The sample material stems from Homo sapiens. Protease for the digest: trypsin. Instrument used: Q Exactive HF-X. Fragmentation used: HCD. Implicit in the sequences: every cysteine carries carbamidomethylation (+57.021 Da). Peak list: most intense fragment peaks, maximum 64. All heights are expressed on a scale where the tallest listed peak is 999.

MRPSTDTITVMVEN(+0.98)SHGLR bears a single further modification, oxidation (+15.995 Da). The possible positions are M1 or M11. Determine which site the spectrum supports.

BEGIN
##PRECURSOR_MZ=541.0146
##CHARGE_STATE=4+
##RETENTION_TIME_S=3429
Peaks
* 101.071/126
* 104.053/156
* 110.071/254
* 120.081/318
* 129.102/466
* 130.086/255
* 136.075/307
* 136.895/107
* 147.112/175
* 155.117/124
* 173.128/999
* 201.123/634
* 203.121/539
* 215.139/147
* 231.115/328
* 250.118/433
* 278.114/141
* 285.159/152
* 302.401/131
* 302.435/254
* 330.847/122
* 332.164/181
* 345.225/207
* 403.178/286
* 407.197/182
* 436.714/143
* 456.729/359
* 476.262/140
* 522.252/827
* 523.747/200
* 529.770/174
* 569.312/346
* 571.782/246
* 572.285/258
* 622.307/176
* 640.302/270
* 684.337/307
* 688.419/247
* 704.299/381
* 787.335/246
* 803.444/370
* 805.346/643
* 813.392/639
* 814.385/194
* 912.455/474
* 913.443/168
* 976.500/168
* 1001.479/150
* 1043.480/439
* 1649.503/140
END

Fits M1, not M11: y9++ at 522.252, b7 at 805.346 and y9 at 1043.480. Answer: M1 (M(+15.99)RPSTDTITVMVEN(+0.98)SHGLR).

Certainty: 0.90
Next best: MRP(+15.99)STDTITVMVEN(+0.98)SHGLR [0.10]
Fragment matches under the best match:
345.225  y3
569.312  y5
285.159  y5++
684.337  y6
813.392  y7
407.197  y7++
912.455  y8
456.729  y8++
1043.480  y9
522.252  y9++
571.782  y10++
622.307  y11++
704.299  b6
805.346  b7
403.178  b7++
640.302  b6-CH4SO
787.335  b7-H2O
1001.479  b9-H2O
173.128  TV-CO internal
201.123  TV internal
203.121  VM-CO internal
215.139  TI internal
231.115  VM internal
332.164  TVM internal
104.053  immonium M
110.071  immonium H
572.285  y10++ 13C